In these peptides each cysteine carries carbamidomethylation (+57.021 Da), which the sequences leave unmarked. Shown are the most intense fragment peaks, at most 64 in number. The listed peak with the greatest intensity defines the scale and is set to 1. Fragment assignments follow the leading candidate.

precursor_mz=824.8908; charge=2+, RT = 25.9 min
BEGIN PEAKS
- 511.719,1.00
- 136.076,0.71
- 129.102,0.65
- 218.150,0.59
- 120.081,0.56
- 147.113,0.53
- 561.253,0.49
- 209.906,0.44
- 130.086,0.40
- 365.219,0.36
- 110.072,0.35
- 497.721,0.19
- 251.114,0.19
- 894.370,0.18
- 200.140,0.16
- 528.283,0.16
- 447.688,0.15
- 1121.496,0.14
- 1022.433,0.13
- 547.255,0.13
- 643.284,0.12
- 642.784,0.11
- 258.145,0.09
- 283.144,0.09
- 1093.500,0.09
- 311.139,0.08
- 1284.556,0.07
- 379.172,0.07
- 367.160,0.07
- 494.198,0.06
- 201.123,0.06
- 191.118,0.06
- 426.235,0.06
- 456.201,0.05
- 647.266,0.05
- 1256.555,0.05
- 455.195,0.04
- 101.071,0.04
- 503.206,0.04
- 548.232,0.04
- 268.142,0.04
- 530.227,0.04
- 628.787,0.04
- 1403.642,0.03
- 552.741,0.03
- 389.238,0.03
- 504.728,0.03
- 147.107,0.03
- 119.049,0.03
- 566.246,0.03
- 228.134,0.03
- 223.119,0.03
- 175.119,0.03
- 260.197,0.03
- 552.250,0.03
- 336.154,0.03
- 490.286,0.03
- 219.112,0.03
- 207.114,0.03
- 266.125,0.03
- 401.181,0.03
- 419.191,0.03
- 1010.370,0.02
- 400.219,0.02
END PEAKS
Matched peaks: y1 +K at 147.113; y2 +A at 218.150; y3 +F at 365.219; y4 +Y at 528.283; b2 +[+42.0106]-AH at 251.114; b3 +Q at 379.172; b4 +D at 494.198; b7 +RED at 894.370; b7^2 at 447.688; b8 +Q at 1022.433; b8^2 at 511.719; b9 +V at 1121.496; b9^2 at 561.253; b10 +Y at 1284.556; b10^2 at 642.784; y1-18 at 129.102; y1-17 at 130.086; y2-18 at 200.140; y2-17 at 201.123; b8-17^2 at 503.206; b9-18^2 at 552.250; b9-17^2 at 552.741; a2 at 223.119; a9 at 1093.500; internal FA-28 at 191.118; internal FA at 219.112; internal QV at 228.134; internal HQ at 266.125; internal YF-28 at 283.144; internal YF at 311.139; internal DRE at 401.181; Q immonium at 101.071; H immonium at 110.072; F immonium at 120.081; Y immonium at 136.076; b10^2 M+1 at 643.284
Best match: [+42.0106]-AHQDREDQVYFAK
Assignment confidence: 99%
Close rivals: none
PTMs: acetylation on the N-terminus; Chemical formula: C72H105N21O24; Calculated monoisotopic mass: 1647.7641 Da; Precursor error: +1.8 ppm; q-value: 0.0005; Protein: Uncharacterized protein (BOX15_Mlig021321g1, A0A267E929); Position in protein: 2-14; Taxon: Macrostomum lignano; Neutral mass: 1647.767 Da; Stretches of unproven order: A1-H2, R5-D7

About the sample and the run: This one is from Macrostomum lignano. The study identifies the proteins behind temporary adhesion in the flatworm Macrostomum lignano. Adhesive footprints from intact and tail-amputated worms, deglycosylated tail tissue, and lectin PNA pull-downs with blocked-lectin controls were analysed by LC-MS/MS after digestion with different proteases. Footprint, tail tissue or PNA pull-down proteins reduced (DTT), alkylated (iodoacetamide), digested with trypsin, chymotrypsin, V8, LysC or LysN, ZipTip C18 cleanup; nano-HPLC C18 column coupled to Q Exactive. Sample conditions: strain: DV1. The sample was digested using trypsin. Instrument: Q Exactive (fragmentation by HCD).